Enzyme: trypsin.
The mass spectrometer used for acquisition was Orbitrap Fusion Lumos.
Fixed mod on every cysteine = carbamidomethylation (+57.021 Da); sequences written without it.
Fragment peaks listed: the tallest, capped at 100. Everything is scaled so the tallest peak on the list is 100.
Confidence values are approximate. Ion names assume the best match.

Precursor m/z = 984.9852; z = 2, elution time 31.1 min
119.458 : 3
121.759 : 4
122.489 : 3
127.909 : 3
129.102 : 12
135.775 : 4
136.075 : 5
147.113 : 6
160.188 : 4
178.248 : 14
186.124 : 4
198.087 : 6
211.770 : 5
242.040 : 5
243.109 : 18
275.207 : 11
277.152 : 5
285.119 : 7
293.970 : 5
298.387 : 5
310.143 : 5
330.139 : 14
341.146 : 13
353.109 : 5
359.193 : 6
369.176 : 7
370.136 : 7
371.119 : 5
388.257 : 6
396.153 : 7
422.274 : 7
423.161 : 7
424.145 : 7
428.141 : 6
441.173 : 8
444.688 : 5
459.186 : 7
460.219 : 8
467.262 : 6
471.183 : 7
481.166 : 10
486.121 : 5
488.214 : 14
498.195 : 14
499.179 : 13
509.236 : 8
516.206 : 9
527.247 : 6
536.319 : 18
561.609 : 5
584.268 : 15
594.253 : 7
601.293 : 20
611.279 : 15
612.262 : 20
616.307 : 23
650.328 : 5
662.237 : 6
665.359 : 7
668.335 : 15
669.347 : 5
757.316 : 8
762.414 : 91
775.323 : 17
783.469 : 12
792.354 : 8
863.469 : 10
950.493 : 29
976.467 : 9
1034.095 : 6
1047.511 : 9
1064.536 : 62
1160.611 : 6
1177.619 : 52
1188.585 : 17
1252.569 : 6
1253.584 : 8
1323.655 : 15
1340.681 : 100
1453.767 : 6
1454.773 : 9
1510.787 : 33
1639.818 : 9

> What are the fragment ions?
y1 = 147.11; y2 = 275.21; y3 = 422.27; y4 = 536.32; y5 = 665.36; y6 = 762.41; y7 = 863.47; y8 = 950.49; y9 = 1064.54; y10 = 1177.62; y11 = 1340.68; y12 = 1453.77; y13 = 1510.79; y14 = 1639.82; b3 = 243.11; b4 = 330.14; b5 = 459.19; b6 = 516.21; b8 = 792.35; y1-H2O = 129.10; y9-NH3 = 1047.51; y11-NH3 = 1323.66; b5-H2O = 441.17; b6-H2O = 498.20; b6-NH3 = 499.18; b7-H2O = 611.28; b7-NH3 = 612.26; b8-NH3 = 775.32; precursor-NH3 2+ = 976.47; internal IY = 277.15; internal PEN = 341.15; internal PENF = 488.21; internal PENFK = 616.31; Y immonium = 136.08; y12 isotope = 1454.77

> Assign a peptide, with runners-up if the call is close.
AGNSEGIYINSTPENFKK (99%)

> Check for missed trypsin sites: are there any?
Missed cleavages: 1; C-terminal to K17.

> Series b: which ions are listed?
b3, b4, b5, b6 and b8.

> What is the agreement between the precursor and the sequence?
The theoretical m/z is 984.9867, which gives an error of -1.5 ppm.